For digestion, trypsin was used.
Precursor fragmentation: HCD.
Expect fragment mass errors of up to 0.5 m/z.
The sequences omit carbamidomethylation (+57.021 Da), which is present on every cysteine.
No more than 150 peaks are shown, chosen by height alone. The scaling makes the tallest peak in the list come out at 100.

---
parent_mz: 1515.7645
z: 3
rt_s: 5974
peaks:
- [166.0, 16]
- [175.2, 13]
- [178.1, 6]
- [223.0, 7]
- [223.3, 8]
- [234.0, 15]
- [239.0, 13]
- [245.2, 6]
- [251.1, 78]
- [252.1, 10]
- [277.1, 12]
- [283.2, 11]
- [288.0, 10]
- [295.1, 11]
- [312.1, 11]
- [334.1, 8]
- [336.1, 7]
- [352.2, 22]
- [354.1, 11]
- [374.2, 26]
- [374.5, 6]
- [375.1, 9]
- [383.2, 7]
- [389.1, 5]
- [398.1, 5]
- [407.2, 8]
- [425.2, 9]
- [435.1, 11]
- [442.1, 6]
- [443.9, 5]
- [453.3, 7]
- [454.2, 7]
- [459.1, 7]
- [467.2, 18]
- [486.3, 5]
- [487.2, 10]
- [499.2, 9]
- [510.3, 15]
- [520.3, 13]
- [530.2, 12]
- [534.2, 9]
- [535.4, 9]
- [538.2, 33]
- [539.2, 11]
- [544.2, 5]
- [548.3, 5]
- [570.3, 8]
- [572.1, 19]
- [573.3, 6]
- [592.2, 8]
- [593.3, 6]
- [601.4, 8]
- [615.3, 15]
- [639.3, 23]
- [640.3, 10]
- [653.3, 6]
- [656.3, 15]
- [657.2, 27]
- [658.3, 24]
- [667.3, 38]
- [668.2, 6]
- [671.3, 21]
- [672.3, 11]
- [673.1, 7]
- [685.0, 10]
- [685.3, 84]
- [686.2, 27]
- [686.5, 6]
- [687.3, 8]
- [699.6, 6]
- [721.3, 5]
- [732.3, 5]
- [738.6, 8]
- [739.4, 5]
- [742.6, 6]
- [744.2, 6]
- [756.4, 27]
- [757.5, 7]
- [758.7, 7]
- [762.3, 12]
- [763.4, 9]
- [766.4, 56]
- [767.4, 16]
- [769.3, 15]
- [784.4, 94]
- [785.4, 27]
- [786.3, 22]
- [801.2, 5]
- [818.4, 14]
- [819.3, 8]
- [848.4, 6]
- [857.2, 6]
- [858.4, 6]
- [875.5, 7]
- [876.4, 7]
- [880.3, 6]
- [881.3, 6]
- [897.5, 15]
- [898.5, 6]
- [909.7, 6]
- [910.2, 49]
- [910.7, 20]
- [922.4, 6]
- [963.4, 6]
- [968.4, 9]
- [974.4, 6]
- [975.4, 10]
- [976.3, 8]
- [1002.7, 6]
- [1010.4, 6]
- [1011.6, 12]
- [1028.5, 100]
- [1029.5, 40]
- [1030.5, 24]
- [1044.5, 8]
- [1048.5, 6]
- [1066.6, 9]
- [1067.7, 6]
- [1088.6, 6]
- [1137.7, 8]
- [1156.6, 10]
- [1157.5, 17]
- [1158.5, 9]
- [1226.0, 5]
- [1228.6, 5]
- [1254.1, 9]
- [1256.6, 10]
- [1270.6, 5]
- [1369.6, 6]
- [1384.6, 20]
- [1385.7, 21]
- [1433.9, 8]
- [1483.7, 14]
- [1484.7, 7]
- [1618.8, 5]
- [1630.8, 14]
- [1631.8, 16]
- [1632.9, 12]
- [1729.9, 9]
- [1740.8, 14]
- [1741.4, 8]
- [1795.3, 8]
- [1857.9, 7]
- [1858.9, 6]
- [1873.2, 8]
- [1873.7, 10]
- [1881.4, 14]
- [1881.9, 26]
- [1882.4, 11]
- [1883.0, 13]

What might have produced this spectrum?
LHTDAFVPGQPFELQFLVLENEYQVFVNNKPICQFAHR (98%)

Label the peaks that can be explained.
175.2: y1
312.1: y2
383.2: y3
530.2: y4
658.3: y5
818.4: y6
1028.5: y8
1156.6: y9
1270.6: y10
1384.6: y11
1483.7: y12
1630.8: y13
1729.9: y14
1857.9: y15
1740.8: y28(2+)
1881.9: y31(2+)
251.1: b2
352.2: b3
467.2: b4
538.2: b5
685.3: b6
784.4: b7
1066.6: b10
520.3: b5-18
667.3: b6-18
766.4: b7-18
1048.5: b10-18
510.3: a5
756.4: a7
1254.1: y20(2+) or b22-18(2+)
539.2: b5 isotope
668.2: b6-18 isotope
686.2: b6 isotope
767.4: b7-18 isotope
785.4: b7 isotope
819.3: y6 isotope
1029.5: y8 isotope
1067.7: b10 isotope
1385.7: y11 isotope
1484.7: y12 isotope
1631.8: y13 isotope
1858.9: y15 isotope

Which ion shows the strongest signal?
At m/z 1028.5 the ion is y8, which denotes the last 8 residues (PICQFAHR), charge 1+.

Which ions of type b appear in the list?
b2, b3, b4, b5, b6, b7 and b10.

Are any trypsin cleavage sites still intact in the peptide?
Count: 0.